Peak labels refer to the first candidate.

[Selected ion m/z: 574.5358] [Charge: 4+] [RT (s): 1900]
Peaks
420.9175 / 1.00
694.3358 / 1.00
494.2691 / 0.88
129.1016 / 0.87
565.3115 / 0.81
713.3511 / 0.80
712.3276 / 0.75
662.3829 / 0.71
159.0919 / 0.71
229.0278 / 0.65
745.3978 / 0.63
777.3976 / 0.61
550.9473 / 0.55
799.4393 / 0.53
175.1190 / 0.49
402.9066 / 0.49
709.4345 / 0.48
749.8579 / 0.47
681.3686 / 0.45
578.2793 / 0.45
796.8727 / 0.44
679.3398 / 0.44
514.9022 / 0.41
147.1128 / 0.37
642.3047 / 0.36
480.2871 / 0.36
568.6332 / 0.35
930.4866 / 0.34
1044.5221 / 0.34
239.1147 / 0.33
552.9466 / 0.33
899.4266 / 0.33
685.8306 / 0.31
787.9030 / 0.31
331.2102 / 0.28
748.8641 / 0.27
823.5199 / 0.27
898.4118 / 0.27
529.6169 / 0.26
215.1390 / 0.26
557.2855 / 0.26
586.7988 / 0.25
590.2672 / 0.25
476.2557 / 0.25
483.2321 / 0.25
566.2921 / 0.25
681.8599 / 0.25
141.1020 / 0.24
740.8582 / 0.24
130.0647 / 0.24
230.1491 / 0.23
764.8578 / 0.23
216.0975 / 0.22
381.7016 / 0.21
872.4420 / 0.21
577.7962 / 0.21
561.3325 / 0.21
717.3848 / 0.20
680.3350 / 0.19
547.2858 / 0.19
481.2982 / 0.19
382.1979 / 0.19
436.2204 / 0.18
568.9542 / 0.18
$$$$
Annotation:
| m/z | ion |
|---|---|
| 175.12 | y1 +R |
| 561.33 | y5 |
| 662.38 | y6 +T |
| 799.44 | y7 +H |
| 930.49 | y8 +M |
| 1044.52 | y9 +N |
| 586.80 | y10^2+ +Q |
| 694.34 | y12^2+ +SQ |
| 239.11 | b2 +HT |
| 494.27 | b5 +ALA |
| 565.31 | b6 +A |
| 679.34 | b7 +N |
| 748.86 | b14^2+ |
| 577.80 | y10-18^2+ |
| 578.28 | y10-17^2+ |
| 642.30 | y11-17^2+ |
| 685.83 | y12-17^2+ |
| 749.86 | y13-17^2+ |
| 476.26 | b5-18 |
| 381.70 | b8-18^2+ |
| 382.20 | b8-17^2+ |
Best hit: HTALAANTQSQQNMHTTTLAR, 99%
Mods: none
Monoisotopic mass: 2294.1186 Da
Intensity explained: 36%
Backbone bonds with an ion: 12 of 20
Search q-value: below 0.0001
Source protein: WD repeat-containing protein 7 (WDR7, Q9Y4E6)
Protein positions: 1281-1301
Species: Homo sapiens
Residues whose order the peaks leave open: H1-T2, A3-A5, T8-Q9, S10-Q11, T17-A20

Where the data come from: Sample source (organism): Homo sapiens. Sample conditions: material: frontal cortex; clinical group: Alzheimer's disease. The proteins had been digested by trypsin. Which instrument and fragmentation? Orbitrap Eclipse and HCD.